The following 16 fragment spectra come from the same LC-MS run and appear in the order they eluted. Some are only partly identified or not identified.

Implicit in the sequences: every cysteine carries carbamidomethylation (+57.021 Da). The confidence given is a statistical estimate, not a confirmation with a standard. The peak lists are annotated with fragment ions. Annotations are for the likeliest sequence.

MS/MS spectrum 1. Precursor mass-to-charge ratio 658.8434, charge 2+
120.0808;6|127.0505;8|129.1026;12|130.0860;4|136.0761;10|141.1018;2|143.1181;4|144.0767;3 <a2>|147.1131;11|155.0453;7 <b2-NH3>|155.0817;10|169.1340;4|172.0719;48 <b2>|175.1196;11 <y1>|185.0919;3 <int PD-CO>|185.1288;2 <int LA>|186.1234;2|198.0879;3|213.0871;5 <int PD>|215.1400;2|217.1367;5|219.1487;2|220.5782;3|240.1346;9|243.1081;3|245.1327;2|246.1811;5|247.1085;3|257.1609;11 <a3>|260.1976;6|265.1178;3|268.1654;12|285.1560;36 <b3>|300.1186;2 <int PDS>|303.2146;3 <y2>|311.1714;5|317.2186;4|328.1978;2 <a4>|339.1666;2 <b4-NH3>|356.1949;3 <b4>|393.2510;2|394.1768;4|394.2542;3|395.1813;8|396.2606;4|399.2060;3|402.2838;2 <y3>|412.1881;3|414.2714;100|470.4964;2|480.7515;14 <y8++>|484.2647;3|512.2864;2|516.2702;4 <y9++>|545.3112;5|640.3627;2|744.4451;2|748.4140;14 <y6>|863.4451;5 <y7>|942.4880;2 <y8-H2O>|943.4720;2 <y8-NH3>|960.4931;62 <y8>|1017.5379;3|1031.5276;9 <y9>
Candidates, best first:
  GNLAPDSCVVKR selected as M+1, probability 99%

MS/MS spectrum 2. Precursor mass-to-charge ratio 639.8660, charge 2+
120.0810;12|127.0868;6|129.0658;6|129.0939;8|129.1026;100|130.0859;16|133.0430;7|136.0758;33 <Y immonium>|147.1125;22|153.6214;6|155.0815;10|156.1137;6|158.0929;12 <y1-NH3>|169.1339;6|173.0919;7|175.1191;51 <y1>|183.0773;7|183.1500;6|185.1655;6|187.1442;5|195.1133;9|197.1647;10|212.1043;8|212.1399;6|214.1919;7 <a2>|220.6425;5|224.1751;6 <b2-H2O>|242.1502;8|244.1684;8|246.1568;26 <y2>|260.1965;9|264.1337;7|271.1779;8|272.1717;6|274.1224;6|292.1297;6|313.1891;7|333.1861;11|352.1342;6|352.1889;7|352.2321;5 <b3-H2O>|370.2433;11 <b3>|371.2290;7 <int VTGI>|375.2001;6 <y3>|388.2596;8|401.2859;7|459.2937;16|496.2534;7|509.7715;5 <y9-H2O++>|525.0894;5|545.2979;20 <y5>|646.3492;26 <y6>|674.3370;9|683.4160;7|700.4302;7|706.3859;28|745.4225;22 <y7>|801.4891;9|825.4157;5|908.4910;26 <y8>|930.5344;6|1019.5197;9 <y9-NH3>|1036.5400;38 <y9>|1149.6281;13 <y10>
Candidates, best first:
  KIQYVTGIEAR selected as M+1, probability 99%

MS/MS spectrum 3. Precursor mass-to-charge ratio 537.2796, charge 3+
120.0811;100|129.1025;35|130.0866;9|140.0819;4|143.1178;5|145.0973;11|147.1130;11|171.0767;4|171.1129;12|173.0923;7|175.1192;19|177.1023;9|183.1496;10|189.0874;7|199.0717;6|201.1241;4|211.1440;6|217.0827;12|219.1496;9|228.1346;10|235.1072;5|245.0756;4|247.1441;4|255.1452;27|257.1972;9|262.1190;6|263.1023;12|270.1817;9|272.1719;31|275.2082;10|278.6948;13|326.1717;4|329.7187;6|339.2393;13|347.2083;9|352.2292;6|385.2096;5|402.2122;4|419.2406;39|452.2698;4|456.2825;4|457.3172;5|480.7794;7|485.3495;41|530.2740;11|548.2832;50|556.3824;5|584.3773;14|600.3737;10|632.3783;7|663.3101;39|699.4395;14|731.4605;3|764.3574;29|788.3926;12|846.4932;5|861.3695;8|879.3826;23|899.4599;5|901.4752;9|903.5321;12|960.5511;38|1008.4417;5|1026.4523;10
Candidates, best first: unidentified

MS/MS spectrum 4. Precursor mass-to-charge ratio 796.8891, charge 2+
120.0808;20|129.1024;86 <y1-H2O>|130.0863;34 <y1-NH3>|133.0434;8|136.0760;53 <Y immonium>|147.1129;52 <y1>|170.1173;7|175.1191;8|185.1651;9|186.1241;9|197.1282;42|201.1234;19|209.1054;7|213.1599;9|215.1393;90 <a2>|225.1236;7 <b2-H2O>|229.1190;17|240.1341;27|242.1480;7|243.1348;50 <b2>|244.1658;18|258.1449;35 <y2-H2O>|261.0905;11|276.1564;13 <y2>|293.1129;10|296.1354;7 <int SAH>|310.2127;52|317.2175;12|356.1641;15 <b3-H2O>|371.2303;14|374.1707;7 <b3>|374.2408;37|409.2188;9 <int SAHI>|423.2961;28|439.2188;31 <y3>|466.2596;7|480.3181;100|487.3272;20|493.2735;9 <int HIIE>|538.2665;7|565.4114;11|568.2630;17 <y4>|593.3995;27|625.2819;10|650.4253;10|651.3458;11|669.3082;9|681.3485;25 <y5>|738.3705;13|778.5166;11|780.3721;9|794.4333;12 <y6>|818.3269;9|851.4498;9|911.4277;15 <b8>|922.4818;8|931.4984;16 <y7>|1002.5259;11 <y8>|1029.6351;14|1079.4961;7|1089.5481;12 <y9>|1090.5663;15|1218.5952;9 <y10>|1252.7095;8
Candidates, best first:
  ELMESAHIIEYEK selected as M+1, probability 99%

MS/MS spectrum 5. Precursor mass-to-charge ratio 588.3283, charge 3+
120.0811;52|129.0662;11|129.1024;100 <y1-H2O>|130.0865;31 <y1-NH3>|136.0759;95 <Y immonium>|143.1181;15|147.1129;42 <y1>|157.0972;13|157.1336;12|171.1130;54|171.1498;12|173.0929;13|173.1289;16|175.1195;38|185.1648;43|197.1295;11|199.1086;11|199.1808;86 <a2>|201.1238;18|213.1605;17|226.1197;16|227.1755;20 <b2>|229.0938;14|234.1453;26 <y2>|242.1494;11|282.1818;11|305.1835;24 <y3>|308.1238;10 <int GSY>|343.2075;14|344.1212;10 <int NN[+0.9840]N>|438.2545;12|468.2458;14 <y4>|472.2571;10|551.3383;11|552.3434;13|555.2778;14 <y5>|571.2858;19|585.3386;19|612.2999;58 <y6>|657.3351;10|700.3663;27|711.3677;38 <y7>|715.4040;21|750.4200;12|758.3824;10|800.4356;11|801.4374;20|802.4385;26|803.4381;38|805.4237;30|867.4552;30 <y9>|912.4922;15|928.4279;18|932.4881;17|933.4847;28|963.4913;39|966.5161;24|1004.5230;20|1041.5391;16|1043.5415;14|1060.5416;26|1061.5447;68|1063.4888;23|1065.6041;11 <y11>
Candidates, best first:
  LINN[+0.9840]NKVVGVVGSYASK, probability 30%
  LIN[+0.9840]NNKVVGVVGSYASK, probability 30%
  LINNN[+0.9840]KVVGVVGSYASK, probability 30%
The fragments leave the site open.

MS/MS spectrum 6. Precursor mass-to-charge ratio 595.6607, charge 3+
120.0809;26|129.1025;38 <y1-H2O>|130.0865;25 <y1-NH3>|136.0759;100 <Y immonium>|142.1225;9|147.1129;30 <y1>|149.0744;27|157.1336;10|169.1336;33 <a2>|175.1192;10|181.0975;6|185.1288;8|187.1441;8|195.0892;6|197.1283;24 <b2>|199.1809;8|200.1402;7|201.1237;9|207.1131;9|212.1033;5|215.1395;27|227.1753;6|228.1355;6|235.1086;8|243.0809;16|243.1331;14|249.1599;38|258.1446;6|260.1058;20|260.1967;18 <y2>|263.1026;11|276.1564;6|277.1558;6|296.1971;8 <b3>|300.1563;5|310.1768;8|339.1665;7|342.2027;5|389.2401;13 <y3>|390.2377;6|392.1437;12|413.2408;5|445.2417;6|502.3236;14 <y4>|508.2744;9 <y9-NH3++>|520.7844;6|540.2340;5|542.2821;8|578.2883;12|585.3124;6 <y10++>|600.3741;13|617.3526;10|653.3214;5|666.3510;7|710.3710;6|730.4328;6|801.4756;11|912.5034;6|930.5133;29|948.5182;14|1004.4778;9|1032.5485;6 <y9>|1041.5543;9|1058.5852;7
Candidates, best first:
  VPVVYGHSESINIELK selected as M+1, probability 95%

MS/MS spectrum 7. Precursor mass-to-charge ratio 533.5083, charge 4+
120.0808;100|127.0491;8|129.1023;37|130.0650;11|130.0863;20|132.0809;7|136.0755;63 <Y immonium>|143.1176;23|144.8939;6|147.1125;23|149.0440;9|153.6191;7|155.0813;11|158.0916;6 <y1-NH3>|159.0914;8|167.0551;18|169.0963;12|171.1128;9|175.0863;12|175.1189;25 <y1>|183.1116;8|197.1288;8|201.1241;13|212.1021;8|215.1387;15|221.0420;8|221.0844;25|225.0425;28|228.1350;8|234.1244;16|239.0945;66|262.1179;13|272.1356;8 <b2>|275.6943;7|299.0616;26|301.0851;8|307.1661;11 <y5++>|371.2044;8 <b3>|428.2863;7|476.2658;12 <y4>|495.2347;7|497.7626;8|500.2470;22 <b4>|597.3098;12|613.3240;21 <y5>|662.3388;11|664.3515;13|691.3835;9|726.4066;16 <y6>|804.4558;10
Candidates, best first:
  DRVEPYN[+0.9840]LGDNEIHMAVR selected as M+2, probability 55%
  DRVEPYNLGDN[+0.9840]EIHMAVR selected as M+2, probability 30%

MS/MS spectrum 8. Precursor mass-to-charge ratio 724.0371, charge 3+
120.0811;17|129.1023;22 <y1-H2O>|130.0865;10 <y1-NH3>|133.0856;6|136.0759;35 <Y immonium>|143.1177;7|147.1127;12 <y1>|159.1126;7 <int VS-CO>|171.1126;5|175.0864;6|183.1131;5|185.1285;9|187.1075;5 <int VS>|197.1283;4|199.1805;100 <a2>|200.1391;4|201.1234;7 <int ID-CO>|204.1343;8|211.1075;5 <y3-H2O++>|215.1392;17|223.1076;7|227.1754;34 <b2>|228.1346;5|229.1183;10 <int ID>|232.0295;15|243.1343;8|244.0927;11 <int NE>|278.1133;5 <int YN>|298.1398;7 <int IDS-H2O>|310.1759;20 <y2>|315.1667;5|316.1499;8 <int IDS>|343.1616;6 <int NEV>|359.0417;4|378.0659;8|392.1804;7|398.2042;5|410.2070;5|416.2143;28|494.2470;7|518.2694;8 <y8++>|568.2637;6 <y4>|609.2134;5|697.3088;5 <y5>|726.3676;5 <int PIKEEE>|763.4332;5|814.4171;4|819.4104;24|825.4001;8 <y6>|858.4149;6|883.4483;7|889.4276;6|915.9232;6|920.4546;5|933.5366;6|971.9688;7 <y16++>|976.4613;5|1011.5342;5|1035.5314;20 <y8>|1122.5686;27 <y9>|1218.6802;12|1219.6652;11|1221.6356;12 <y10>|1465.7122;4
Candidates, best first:
  LIIDSYNEVSPIKEEEYK selected as M+1, probability 90%
  LIIDSYN[+0.9840]EVSPIKEEEYK, probability 5%
The 1 Da shift has two readings: isotope or deamidation.

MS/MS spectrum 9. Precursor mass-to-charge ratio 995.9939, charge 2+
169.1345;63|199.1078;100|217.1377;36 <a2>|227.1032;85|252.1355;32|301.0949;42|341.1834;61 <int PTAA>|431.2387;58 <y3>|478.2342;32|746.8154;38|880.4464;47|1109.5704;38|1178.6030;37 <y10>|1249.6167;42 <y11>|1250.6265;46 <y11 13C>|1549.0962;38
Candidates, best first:
  LMPEPTAAALDYGIDQQR selected as M+2, probability 40%

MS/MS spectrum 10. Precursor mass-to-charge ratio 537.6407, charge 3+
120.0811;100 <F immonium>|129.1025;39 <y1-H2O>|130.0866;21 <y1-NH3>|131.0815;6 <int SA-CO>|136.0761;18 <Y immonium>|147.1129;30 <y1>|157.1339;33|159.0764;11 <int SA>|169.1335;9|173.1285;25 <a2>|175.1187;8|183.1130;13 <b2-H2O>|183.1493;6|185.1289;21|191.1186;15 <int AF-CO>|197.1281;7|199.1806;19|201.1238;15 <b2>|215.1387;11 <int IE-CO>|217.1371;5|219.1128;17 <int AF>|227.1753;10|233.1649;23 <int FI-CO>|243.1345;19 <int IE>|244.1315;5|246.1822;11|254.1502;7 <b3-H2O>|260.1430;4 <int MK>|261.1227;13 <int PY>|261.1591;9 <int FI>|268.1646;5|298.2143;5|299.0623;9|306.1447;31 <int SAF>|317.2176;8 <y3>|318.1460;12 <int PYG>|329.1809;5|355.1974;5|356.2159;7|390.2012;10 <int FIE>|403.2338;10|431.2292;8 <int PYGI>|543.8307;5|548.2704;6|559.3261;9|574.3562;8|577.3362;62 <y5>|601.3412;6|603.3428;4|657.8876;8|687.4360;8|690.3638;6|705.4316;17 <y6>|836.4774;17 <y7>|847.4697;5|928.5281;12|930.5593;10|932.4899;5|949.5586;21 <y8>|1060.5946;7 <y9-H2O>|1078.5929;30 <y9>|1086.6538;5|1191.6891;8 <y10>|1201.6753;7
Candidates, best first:
  ISAFIEIMKPYGIK selected as M+1, probability 99%

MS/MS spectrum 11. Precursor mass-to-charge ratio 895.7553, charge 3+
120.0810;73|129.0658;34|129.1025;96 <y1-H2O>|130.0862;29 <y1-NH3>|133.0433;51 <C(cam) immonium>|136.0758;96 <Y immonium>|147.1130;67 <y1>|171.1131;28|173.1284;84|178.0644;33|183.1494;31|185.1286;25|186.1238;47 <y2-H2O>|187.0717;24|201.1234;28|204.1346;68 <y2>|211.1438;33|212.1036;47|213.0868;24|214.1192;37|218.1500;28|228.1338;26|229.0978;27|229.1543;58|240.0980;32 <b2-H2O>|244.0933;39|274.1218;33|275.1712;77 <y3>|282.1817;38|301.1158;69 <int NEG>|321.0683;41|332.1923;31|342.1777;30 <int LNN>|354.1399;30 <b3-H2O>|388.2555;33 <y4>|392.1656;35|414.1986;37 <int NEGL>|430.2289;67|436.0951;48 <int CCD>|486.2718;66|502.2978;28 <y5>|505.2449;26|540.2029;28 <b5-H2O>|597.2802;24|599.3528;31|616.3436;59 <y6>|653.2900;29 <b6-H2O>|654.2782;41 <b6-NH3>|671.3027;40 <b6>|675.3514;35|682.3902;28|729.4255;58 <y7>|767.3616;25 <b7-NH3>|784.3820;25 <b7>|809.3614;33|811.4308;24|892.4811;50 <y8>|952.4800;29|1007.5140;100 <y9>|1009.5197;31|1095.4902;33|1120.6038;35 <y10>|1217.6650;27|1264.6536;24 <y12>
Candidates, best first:
  EQNEGLIICCDSGSIDYLNNLAGK selected as M+2, probability 99%

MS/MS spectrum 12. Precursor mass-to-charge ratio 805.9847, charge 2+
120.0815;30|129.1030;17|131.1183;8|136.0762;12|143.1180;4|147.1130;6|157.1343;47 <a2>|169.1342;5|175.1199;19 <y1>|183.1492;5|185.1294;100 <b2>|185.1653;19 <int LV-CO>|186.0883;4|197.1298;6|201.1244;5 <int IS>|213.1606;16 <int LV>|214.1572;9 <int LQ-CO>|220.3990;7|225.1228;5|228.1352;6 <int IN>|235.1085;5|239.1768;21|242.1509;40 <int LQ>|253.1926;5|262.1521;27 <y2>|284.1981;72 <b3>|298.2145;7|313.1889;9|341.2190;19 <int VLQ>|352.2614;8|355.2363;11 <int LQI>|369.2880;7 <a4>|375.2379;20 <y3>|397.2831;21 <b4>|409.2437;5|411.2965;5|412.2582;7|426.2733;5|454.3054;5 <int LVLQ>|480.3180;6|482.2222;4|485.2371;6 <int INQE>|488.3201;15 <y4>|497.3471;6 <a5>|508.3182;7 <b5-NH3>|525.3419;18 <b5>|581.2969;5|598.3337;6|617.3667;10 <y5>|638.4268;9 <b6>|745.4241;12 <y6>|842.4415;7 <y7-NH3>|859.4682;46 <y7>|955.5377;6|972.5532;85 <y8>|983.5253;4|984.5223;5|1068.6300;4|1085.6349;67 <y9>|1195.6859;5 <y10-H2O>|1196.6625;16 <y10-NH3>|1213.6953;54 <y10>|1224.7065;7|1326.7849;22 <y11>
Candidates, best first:
  ALVLQIINQEIISR selected as M+1, probability 99%

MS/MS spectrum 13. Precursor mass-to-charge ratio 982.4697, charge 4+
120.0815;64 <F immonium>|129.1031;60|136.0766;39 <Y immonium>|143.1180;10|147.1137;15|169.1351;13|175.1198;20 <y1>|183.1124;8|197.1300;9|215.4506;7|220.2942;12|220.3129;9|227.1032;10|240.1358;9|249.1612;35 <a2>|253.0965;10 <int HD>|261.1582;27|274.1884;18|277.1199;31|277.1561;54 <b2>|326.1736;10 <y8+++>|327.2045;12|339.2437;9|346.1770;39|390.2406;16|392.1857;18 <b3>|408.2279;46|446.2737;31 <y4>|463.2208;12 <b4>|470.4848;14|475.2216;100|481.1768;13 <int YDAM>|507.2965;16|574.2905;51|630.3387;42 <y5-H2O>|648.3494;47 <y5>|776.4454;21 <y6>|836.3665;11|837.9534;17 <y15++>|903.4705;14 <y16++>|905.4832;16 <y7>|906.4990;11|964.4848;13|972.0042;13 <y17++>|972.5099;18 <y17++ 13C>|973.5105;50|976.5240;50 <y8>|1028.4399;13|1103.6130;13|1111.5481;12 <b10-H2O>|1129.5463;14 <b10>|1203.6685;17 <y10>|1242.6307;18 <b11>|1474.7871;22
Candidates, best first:
  IYDAMLHDGLIDSFNNYHMGITAENIAEKW[+15.9949]GITR selected as M+2, probability 90%

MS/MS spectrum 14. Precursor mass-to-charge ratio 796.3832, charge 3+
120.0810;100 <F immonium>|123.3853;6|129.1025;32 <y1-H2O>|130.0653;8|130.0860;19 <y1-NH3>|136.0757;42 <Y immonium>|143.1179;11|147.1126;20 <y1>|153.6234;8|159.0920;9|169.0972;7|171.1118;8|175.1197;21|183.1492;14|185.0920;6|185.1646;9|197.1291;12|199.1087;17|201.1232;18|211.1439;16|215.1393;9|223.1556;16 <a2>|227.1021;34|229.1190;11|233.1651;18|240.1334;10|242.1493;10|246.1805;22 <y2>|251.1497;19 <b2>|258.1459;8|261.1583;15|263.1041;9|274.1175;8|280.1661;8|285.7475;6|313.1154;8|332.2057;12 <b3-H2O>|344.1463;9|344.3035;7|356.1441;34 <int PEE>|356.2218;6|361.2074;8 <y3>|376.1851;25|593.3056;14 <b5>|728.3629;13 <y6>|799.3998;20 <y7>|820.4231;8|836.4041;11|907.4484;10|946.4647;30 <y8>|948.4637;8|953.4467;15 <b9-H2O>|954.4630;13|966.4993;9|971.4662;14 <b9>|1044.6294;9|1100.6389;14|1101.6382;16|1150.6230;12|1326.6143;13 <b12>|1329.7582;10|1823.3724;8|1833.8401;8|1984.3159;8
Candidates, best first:
  HIVNEFGSSPEEIFAGYFDVK selected as M+2, probability 99%

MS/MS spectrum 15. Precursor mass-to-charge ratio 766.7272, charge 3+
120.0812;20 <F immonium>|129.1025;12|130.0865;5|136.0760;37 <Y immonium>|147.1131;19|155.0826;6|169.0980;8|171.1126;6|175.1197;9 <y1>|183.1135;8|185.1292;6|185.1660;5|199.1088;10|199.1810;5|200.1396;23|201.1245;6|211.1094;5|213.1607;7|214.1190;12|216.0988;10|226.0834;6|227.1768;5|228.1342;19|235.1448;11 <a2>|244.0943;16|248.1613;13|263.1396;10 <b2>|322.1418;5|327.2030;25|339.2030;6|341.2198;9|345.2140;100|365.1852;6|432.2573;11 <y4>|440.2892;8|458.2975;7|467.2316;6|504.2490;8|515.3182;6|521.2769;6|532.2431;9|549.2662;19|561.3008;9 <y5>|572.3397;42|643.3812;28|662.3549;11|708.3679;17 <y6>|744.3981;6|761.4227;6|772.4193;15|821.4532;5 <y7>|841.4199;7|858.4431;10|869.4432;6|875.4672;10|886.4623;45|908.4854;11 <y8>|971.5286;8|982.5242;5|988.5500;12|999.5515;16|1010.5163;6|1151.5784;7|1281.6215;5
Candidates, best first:
  YVIGFPAGLVEN[+0.9840]ESLFESAVR, probability 50%
  YVIGFPAGLVENESLFESAVR selected as M+1, probability 40%
The 1 Da shift has two readings: isotope or deamidation.

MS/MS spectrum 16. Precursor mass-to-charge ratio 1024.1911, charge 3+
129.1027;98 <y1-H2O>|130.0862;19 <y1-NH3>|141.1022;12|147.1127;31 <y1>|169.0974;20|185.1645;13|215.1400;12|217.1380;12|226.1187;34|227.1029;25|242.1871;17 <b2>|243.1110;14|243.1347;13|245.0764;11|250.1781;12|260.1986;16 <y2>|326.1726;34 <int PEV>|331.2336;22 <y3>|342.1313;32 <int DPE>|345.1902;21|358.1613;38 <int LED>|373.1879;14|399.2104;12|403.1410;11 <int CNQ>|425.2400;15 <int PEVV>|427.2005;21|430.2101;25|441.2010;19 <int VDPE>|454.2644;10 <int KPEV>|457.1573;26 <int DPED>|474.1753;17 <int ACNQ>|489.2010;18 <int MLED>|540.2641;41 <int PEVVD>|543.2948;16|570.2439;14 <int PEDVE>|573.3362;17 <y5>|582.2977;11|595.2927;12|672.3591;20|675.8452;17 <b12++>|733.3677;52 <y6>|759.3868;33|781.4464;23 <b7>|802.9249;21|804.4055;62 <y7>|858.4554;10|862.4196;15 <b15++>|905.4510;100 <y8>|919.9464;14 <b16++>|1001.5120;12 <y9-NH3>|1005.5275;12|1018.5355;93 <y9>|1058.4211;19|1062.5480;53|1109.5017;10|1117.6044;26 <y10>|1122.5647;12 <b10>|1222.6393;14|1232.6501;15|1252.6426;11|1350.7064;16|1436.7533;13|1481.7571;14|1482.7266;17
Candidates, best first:
  IKPEVVDPEDVEMLEDLVLTACNQALK selected as M+2, probability 99%

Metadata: Digest: trypsin. The instrument in this experiment was Q Exactive; ions were fragmented by HCD.